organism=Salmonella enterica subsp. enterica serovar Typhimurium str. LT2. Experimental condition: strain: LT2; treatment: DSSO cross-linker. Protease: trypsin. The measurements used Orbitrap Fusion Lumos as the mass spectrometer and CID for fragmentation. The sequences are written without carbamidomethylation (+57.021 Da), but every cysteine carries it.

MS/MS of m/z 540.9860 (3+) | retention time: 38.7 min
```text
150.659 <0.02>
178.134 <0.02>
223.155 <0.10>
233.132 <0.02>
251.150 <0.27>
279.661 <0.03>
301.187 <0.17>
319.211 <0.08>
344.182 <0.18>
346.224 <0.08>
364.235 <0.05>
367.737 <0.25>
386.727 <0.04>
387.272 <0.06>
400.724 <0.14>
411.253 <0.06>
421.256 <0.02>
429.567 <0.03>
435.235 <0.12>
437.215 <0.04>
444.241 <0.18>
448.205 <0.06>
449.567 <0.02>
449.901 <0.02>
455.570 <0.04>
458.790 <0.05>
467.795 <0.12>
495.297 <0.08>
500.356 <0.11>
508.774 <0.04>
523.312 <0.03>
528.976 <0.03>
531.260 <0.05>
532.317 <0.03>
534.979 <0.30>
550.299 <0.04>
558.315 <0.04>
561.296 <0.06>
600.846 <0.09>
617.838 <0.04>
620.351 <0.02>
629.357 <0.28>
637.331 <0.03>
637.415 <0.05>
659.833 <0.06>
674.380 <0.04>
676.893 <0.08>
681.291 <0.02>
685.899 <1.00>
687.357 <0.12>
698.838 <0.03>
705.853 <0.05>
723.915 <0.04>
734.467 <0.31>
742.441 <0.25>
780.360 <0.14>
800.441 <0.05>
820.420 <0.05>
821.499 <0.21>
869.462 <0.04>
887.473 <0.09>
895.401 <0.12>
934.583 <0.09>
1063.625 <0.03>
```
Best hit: HLIGHELSPHLLVR (probable, 90%)
Molecular formula: C74H121N23O18; Matched intensity: 83%; Bond coverage: 13 of 13; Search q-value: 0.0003; Residues whose order the peaks leave open: none
Peak annotations: 387.272 is y3 +LVR, 500.356 is y4 +L, 637.415 is y5 +H, 319.211 is y5^2+, 734.467 is y6 +P, 367.737 is y6^2+, 821.499 is y7 +S, 411.253 is y7^2+, 934.583 is y8 +L, 467.795 is y8^2+, 1063.625 is y9 +E, 532.317 is y9^2+, 600.846 is y10^2+ +H, 629.357 is y11^2+ +G, 685.899 is y12^2+ +I, 742.441 is y13^2+ +L, 495.297 is y13^3+, 251.150 is b2 +HL, 364.235 is b3 +I, 421.256 is b4 +G, 558.315 is b5 +H, 279.661 is b5^2+, 687.357 is b6 +E, 344.182 is b6^2+, 800.441 is b7 +L, 400.724 is b7^2+, 887.473 is b8 +S, 444.241 is b8^2+, 561.296 is b10^2+ +PH, 617.838 is b11^2+ +L, 674.380 is b12^2+ +L, 723.915 is b13^2+ +V, 458.790 is y8-H2O^2+, 523.312 is y9-H2O^2+, 620.351 is y11-H2O^2+, 676.893 is y12-H2O^2+, 346.224 is b3-H2O, 869.462 is b8-H2O, 435.235 is b8-H2O^2+, 223.155 is a2, 534.979 is parent-H2O^3+, 437.215 is int IGHE